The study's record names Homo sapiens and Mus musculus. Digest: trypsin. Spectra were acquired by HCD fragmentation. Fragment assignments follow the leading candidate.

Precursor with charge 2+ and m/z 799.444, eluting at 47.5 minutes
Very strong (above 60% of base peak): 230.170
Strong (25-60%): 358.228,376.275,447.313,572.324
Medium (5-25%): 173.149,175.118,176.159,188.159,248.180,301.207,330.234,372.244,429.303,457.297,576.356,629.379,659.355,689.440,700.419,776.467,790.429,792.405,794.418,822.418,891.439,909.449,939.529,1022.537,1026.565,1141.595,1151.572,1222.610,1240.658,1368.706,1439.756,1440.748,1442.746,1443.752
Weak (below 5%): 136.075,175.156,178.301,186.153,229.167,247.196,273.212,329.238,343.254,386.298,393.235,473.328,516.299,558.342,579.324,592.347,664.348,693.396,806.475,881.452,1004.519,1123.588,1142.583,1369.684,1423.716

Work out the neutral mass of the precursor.
The expression (m/z − 1.00728) × 2 evaluates to 1596.873 Da.

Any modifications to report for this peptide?
Yes, this peptide has a TMT 6/10/11-plex tag on the N-terminus and a TMT 6/10/11-plex tag on K10.

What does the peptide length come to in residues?
Residue count: 10.

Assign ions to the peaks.
230.170 tag ion, 358.228 b1, 572.324 b3, 376.275 y1, 447.313 y2, 330.234 a1, 1026.565 y7, 659.355 b4, 457.297 b2, 576.356 y3, 776.467 y5, 1151.572 b8, 909.449 b6, 1240.658 y9, 822.418 b5, 1141.595 y8, 794.418 a5, 689.440 y4, 1222.610 b9, 429.303 a2, 1022.537 b7, 939.529 y6, 891.439 b6-18, 558.342 y3-18, 881.452 a6, 1004.519 b7-18, 136.075 imm(Y), 1123.588 y8-18

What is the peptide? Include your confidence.
1) (+229.16)-QVDSYSLEAK(+229.16) - very high, 99%